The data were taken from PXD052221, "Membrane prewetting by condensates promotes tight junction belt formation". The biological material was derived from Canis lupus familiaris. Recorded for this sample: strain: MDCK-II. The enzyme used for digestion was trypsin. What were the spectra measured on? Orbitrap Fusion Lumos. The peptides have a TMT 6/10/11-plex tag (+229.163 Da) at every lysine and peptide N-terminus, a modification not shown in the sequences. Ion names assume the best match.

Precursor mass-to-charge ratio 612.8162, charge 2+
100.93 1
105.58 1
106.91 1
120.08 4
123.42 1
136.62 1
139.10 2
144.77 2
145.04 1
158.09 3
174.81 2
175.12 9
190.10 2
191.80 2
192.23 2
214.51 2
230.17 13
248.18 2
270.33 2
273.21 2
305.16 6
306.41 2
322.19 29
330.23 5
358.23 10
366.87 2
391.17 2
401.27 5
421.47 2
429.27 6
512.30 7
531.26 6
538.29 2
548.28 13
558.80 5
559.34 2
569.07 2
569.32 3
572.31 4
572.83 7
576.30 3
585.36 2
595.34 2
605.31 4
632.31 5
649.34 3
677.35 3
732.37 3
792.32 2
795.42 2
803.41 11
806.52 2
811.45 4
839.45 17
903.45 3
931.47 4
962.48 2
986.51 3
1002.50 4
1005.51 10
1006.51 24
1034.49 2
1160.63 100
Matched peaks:
| m/z | ion |
|---|---|
| 322.19 | y(2) |
| 839.45 | b(6)-CH4SO |
| 548.28 | y(4) |
| 230.17 | cleaved tag |
| 803.41 | y(7)-CH4SO |
| 358.23 | b(1) |
| 175.12 | y(1) |
| 512.30 | b(3)-CH4SO |
| 429.27 | b(2) |
| 305.16 | y(2)-NH3 |
| 531.26 | y(4)-NH3 |
| 632.31 | y(5)-NH3 |
| 330.23 | a(1) |
| 401.27 | a(2) |
| 120.08 | immonium F |
| 649.34 | y(5) |
| 158.09 | y(1)-NH3 |
| 732.37 | y(6)-CH4SO |
| 986.51 | b(7)-CH4SO |
| 677.35 | b(4) |
| 903.45 | b(6) |
| 576.30 | b(3) |
Top hit: QAM[Oxidation]TPEFR
Est. probability: 99%
PTMs: oxidation on M3; Mass error: +0.6 ppm; Share of listed intensity explained: 42%; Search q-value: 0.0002